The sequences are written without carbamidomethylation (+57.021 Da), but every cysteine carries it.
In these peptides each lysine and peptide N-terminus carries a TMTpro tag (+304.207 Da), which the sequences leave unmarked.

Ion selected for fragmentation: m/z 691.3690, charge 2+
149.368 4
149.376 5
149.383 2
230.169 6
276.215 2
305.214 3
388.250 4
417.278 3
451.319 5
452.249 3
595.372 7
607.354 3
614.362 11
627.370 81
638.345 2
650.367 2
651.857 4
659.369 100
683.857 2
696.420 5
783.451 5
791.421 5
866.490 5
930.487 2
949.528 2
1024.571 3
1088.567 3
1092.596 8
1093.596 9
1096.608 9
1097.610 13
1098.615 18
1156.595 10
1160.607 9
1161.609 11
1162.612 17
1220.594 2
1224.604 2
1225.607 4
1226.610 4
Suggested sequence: M(+15.99)M(+15.99)STGSK
Assignment confidence: 0.90
Other possibilities: none close
Theoretical neutral mass: 1380.7238 Da
Precursor mass error: -0.3 ppm
Share of listed intensity explained: 34%
Backbone bonds with an ion: 5 of 6
Precursor neutral mass: 1380.723 Da
Residues the ladder does not order: G5-S6
Fragment assignments:
precursor-CH4SO 2+	659.369
y3	595.372
y4	696.420
y6-CH4SO	866.490
y5	783.451
y1	451.319
cleaved tag	305.214
b1	452.249
y6	930.487

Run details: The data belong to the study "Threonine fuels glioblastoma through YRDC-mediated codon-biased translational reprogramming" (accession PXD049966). Organism of origin: Homo sapiens. Sample details: strain: GSC456; material: glioblastoma stem cells; health: glioblastoma; fraction: 04. Digestion protease: trypsin. Which instrument and fragmentation? Orbitrap Fusion Lumos and HCD.